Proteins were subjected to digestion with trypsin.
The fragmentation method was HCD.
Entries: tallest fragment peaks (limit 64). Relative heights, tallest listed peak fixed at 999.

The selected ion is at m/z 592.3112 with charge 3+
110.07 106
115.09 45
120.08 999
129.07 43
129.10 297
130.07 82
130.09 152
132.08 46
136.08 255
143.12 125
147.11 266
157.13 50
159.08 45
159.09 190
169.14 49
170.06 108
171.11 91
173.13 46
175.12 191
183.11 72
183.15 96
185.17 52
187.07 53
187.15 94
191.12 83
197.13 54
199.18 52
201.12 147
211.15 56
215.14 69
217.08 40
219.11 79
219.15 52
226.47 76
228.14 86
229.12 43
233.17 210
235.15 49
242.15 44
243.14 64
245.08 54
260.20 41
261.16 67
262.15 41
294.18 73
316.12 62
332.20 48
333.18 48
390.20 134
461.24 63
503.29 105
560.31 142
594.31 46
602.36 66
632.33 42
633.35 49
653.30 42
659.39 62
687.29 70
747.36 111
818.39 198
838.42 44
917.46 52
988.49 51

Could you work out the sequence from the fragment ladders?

The precursor ion at m/z 592.3112 carries charge 3+, so its neutral mass is 1773.912 Da.

Series: y; read from: C-terminus; start: water plus a proton (19.018):
y1 147.11: +128.09 = K
y? 333.18: +186.07 = a mass that would fit W, or A + D, or E + G
y? 390.20: +57.02 = G
y? 503.29: +113.09 = L/I
y? 632.33: +129.04 = E
y? 747.36: +115.03 = D
y? 818.39: +71.03 = A
y? 917.46: +99.07 = V
y? 988.49: +71.03 = A
Last y ion to MH+: 786.43 = residues not identified by this step

b series (read from the N-terminus; start 1.007, a proton):
b2 219.11: +218.10 = a mass that would fit A + F
b3 332.20: +113.09 = L/I
b4 461.24: +129.04 = E
b5 560.31: +99.07 = V
b6 659.39: +99.08 = V

Joining the ladders at b 659.39 and y 988.49: 128.05 = Q

Result: <gap 218.10>LEVVQAVADELG<gap 186.07>K, incomplete where a mass is shown. Mass does not tell L from I, so L stands for either.

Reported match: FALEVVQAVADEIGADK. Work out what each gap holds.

218.10 = FA (calculated 218.106)
186.07 = AD (calculated 186.064)
Whole peptide: calculated 1773.915 Da, measured 1773.912.

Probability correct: 0.99
Identified fragments:
* 120.08 = imm F
* 129.07 = int(GA)
* 129.10 = y1-H2O
* 130.09 = y1-NH3
* 143.12 = int(AV-CO)
* 147.11 = y1
* 159.08 = int(AD-CO)
* 171.11 = int(AV)
* 187.07 = int(AD)
* 191.12 = a2
* 201.12 = int(EV-CO)
* 215.14 = int(LE-CO)
* 217.08 = int(DE-CO)
* 219.11 = b2
* 228.14 = int(VQ)
* 229.12 = int(EV)
* 242.15 = int(AVA)
* 243.14 = int(LE)
* 245.08 = int(DE)
* 316.12 = int(ADE)
* 332.20 = b3
* 333.18 = y3
* 390.20 = y4
* 461.24 = b4
* 503.29 = y5
* 560.31 = b5
* 632.33 = y6
* 659.39 = b6
* 747.36 = y7
* 818.39 = y8
* 917.46 = y9
* 988.49 = y10